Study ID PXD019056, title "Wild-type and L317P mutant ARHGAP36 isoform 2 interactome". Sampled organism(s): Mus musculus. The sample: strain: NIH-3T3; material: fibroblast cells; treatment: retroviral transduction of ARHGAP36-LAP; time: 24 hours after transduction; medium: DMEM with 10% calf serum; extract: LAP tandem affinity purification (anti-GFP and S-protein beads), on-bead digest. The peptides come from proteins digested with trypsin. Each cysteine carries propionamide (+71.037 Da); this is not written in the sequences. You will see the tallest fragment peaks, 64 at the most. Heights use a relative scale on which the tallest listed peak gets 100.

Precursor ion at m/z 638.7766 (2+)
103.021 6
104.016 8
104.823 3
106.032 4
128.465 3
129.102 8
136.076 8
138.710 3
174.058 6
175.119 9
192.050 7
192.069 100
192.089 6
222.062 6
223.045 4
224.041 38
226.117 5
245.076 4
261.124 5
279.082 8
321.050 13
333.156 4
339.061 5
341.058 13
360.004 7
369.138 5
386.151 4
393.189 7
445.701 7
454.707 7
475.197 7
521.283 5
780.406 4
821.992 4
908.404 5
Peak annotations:
175.119: y1
393.189: y3
521.283: y4
908.404: y7
454.707: y7^2+
369.138: b4
445.701: y7-H2O^2+
226.117: a3
First choice: [Gln->pyro-Glu]-QAADEEEKSMR, high
Monoisotopic mass: 1275.5401 Da
Intensity explained: 14%
Bonds covered: 4 of 10
Source protein: Protein PRRC2A (Prrc2a, Q7TSC1)
Location: 812-822
Protein's organism: Mus musculus